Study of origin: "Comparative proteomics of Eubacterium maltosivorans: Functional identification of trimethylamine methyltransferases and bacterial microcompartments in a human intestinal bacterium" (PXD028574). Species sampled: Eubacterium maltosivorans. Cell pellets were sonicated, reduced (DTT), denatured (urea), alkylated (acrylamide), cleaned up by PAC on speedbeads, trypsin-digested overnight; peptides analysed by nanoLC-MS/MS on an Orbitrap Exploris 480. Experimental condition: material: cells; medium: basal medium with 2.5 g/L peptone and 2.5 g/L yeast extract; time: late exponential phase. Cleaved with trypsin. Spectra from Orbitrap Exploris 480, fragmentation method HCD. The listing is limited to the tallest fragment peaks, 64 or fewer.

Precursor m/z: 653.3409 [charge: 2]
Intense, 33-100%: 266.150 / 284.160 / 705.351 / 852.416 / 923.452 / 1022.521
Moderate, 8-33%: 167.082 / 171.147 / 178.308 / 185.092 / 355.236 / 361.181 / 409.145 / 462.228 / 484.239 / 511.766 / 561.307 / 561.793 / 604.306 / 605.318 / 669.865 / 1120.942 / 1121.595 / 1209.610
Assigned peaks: 361.181 y3+, 604.306 y5+, 705.351 y6+, 852.416 y7+, 923.452 y8+, 462.228 y8++, 1022.521 y9+, 511.766 y9++, 1121.595 y10+, 561.307 y10++, 185.092 b2+, 284.160 b3+, 167.082 b2-H2O+, 266.150 b3-H2O+
Proposed sequence: PSVVAFTKDGER
Confidence: confident
PTMs: none
Molecular formula: C57H92N16O19
Calculated monoisotopic mass: 1304.6725 Da
Bond coverage: 7 of 11
From protein: Chaperone protein DnaK (dnaK, A0A4P9CEY8)
Protein's organism: Eubacterium maltosivorans
Peptide ends: one end was not made by the enzyme
Order not fixed by the main ion series: P1-S2, K8-D9, G10-R12